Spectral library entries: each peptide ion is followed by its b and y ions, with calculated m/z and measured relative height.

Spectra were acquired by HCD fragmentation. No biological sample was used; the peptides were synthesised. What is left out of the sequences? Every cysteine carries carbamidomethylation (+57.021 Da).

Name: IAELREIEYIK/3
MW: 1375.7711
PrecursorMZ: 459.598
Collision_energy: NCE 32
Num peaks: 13
147.113 310 y1
185.128 80 b2
260.197 110 y2
423.260 70 y3
532.311 220 y8 2+
552.303 20 y4
596.832 320 y9 2+
632.351 999 y10 2+
665.387 10 y5
712.399 30 b6
794.429 10 y6
954.525 20 b8
1117.589 140 b9

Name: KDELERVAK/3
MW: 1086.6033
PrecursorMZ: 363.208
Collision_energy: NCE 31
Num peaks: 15
147.113 881 y1
218.150 264 y2
237.163 59 y4 2+
244.129 88 b2
317.218 29 y3
358.227 323 y6 2+
373.172 29 b3
386.203 176 b6 2+
422.748 294 y7 2+
435.738 59 b7 2+
471.256 176 b8 2+
473.319 206 y4
480.261 999 y8 2+
602.362 558 y5
715.446 617 y6

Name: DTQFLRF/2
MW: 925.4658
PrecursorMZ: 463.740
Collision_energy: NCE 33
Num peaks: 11
166.086 300 y1
217.082 210 b2
322.187 360 y2
345.140 50 b3
355.703 10 y5 2+
381.201 20 b6 2+
435.271 549 y3
492.209 20 b4
582.340 999 y4
710.398 609 y5
761.394 20 b6

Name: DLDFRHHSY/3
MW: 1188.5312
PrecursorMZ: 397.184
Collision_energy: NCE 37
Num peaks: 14
182.081 999 y1
229.118 130 b2
269.113 519 y2
324.161 160 b5 2+
344.145 50 b3
406.172 240 y3
423.704 230 y6 2+
481.217 160 y7 2+
543.231 60 y4
647.315 130 b5
699.332 100 y5
784.374 50 b6
846.401 40 y6
961.427 40 y7

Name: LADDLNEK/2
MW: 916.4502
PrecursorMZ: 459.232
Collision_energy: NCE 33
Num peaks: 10
147.113 170 y1
185.128 370 b2
276.155 230 y2
300.155 40 b3
390.198 480 y3
415.182 80 b4
503.282 370 y4
618.309 360 y5
733.336 949 y6
804.373 999 y7

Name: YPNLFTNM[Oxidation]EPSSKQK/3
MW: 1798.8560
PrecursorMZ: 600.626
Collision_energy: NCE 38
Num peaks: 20
147.113 190 y1
261.123 140 b2
275.171 150 y2
337.695 180 y6 2+
375.166 100 b3
403.266 60 y3
488.250 140 b4
490.298 120 y4
532.756 50 y9 2+
577.330 200 y5
583.280 60 y10 2+
635.319 100 b5
674.383 999 y6
736.366 50 b6
770.377 40 y13 2+
803.426 90 y7
850.409 140 b7
950.461 30 y8
1064.504 30 y9
1165.552 30 y10

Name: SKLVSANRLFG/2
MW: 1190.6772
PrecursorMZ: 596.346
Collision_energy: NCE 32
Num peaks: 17
216.134 440 b2
223.108 40 y2
329.218 290 b3
428.287 120 b4
428.754 30 b8 2+
485.296 30 b9 2+
492.293 20 y4
515.319 30 b5
552.830 70 y10 2+
558.830 20 b10 2+
606.336 90 y5
677.373 330 y6
764.405 999 y7
856.500 20 b8
863.473 909 y8
969.584 20 b9
976.557 879 y9